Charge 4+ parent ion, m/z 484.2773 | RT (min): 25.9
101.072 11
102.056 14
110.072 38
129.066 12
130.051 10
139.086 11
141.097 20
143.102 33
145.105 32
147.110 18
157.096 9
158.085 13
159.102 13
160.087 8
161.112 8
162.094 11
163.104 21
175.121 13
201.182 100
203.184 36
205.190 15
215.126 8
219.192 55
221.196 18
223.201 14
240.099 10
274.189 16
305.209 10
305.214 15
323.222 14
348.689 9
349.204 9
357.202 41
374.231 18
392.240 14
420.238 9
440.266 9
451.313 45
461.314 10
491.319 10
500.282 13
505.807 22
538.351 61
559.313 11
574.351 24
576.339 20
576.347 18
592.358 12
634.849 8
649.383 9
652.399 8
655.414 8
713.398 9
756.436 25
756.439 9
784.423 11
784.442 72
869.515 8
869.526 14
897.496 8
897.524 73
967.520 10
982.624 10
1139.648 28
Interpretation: (itraq8)-RDHALLEEQSK(itraq8) (99%)
PTMs: an iTRAQ 8-plex tag on the N-terminus and an iTRAQ 8-plex tag on K11; Formula: C69[13C]14H140N24[15N]2O26; Monoisotopic mass: 1933.0842 Da; Precursor error: -2.1 ppm; Cleavages seen: 10 of 10; Precursor neutral mass: 1933.080 Da; Order not shown by the fragments: none
Fragment ions: 451.31 y1 +K(itraq8) | 538.35 y2 +S | 461.31 b1 +(itraq8)-R | 576.34 b2 +D | 713.40 b3 +H | 357.20 b3^2 | 784.44 b4 +A | 897.52 b5 +L | 505.81 b6^2 +L | 1139.65 b7 +E | 634.85 b8^2 +E | 649.38 y3-NH3 | 559.31 b2-NH3 | 348.69 b3-NH3^2 | 440.27 b5-H2O^2 | 756.44 a4 | 869.53 a5 | 101.07 imm. Q | 102.06 imm. E | 110.07 imm. H | 305.21 cleaved tag

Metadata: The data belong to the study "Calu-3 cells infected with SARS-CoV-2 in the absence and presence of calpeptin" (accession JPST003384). Taxon: Homo sapiens. Experimental condition: strain: Calu-3; material: cells. Digest: trypsin. The instrument was TripleTOF 5600.